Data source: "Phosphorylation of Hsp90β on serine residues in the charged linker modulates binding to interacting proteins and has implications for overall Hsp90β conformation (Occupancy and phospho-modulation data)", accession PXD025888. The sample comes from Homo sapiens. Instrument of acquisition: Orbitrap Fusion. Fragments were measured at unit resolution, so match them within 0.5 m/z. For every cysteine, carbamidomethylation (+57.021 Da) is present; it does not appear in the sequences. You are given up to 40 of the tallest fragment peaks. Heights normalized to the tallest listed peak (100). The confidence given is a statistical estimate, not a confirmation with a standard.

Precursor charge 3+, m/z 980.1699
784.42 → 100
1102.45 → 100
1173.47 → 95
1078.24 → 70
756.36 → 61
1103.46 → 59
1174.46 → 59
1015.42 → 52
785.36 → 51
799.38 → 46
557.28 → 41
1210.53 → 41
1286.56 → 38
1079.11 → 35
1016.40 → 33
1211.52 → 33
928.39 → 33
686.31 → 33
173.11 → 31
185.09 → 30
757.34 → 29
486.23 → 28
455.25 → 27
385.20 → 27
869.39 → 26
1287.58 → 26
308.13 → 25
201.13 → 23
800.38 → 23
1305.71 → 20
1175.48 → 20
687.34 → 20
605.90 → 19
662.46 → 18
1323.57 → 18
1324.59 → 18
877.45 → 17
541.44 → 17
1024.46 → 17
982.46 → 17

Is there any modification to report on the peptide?
Yep: a heavy SILAC label on R27.

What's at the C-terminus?
That is arginine (R).

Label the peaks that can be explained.
y1 at 185.09; y3 at 385.20; y4 at 486.23; y5 at 557.28; y6 at 686.31; y7 at 799.38; y8 at 928.39; y9 at 1015.42; y10 at 1102.45; y11 at 1173.47; y12 at 1286.56; y20^2 at 1078.24; b2 at 201.13; b7 at 784.42; a2 at 173.11; b7 M+1 at 785.36; y7 M+1 at 800.38; y9 M+1 at 1016.40; y10 M+1 at 1103.46; y11 M+1 at 1174.46; y12 M+1 at 1287.58

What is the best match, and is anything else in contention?
SLEPPLFPPDLFGELLASSELEATAER(+10)
Conf.: confident

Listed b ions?
b2 and b7.

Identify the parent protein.
Rho GTPase-activating protein 4 (ARHGAP4, P98171), residues 587 to 613.